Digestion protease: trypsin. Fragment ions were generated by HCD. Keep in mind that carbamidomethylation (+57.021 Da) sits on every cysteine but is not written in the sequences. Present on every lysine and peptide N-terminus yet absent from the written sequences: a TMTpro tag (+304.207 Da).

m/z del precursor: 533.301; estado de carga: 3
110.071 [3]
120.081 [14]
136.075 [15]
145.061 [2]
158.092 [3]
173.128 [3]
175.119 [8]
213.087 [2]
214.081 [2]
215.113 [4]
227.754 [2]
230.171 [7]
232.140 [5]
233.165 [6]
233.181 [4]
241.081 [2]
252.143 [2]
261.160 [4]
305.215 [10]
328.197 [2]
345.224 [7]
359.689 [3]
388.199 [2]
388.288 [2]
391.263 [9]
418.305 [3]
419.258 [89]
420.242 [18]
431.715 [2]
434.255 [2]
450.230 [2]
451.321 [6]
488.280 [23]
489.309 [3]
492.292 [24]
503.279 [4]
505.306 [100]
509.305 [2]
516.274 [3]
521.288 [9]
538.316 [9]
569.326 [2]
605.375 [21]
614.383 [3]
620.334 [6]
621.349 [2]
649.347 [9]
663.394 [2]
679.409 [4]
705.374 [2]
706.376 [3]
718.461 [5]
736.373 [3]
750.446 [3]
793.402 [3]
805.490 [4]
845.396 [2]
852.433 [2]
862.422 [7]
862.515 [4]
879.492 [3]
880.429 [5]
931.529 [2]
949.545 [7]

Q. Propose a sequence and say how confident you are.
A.
- DTQSGSLLFIGR: 99%

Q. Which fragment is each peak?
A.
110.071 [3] [none]
120.081 [14] [imm. F]
136.075 [15] [none]
145.061 [2] [none]
158.092 [3] [y1-17]
173.128 [3] [none]
175.119 [8] [y1]
213.087 [2] [none]
214.081 [2] [none]
215.113 [4] [y2-17]
227.754 [2] [none]
230.171 [7] [none]
232.140 [5] [y2]
233.165 [6] [none]
233.181 [4] [none]
241.081 [2] [none]
252.143 [2] [none]
261.160 [4] [none]
305.215 [10] [whole tag]
328.197 [2] [y3-17]
345.224 [7] [y3]
359.689 [3] [none]
388.199 [2] [none]
388.288 [2] [none]
391.263 [9] [none]
418.305 [3] [none]
419.258 [89] [none]
420.242 [18] [b1]
431.715 [2] [none]
434.255 [2] [none]
450.230 [2] [none]
451.321 [6] [none]
488.280 [23] [none]
489.309 [3] [none]
492.292 [24] [y4]
503.279 [4] [b2-18]
505.306 [100] [none]
509.305 [2] [none]
516.274 [3] [none]
521.288 [9] [b2]
538.316 [9] [none]
569.326 [2] [none]
605.375 [21] [y5]
614.383 [3] [none]
620.334 [6] [none]
621.349 [2] [a3]
649.347 [9] [b3]
663.394 [2] [none]
679.409 [4] [none]
705.374 [2] [none]
706.376 [3] [none]
718.461 [5] [y6]
736.373 [3] [b4]
750.446 [3] [none]
793.402 [3] [b5]
805.490 [4] [y7]
845.396 [2] [none]
852.433 [2] [a6]
862.422 [7] [b6-18]
862.515 [4] [y8]
879.492 [3] [none]
880.429 [5] [b6]
931.529 [2] [y9-18]
949.545 [7] [y9]

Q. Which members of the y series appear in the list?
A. y1, y2, y3, y4, y5, y6, y7, y8 and y9.

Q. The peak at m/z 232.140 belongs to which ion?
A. The ion y2 accounts for m/z 232.140: the last 2 residues (GR), charge 1+.

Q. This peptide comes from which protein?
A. Serpin H1 (SERPINH1, P50454), residues 394 to 405.